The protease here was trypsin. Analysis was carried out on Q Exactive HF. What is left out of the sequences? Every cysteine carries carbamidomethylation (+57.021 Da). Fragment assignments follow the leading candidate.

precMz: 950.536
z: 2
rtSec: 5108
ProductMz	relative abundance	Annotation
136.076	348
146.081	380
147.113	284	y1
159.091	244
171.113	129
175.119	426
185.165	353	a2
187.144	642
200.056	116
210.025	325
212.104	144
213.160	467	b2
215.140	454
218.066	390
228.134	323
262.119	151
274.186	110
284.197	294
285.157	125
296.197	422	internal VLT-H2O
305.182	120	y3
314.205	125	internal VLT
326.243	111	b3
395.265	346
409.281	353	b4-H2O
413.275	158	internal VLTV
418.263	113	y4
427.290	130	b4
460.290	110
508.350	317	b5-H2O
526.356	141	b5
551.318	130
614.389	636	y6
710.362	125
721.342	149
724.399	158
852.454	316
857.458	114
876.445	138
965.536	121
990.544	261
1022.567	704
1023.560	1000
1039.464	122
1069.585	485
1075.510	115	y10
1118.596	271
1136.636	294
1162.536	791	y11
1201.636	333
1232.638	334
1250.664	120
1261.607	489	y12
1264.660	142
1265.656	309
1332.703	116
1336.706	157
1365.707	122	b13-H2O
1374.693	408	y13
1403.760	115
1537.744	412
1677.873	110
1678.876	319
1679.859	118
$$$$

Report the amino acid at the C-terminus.
Lysine (K).

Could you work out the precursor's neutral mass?
1899.057 Da. Working: subtract the proton mass 1.00728 from the m/z, then multiply by 2.

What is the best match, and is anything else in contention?
IVLTVLVSDCGEPVLGTK, 90%

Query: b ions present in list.
b2, b3, b4 and b5.

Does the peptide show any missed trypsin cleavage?
No missed sites.

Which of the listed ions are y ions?
y1, y3, y4, y6, y10, y11, y12 and y13.

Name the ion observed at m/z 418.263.
The peak at m/z 418.263 is assigned to y4, which represents the last 4 residues (LGTK), charge 1+.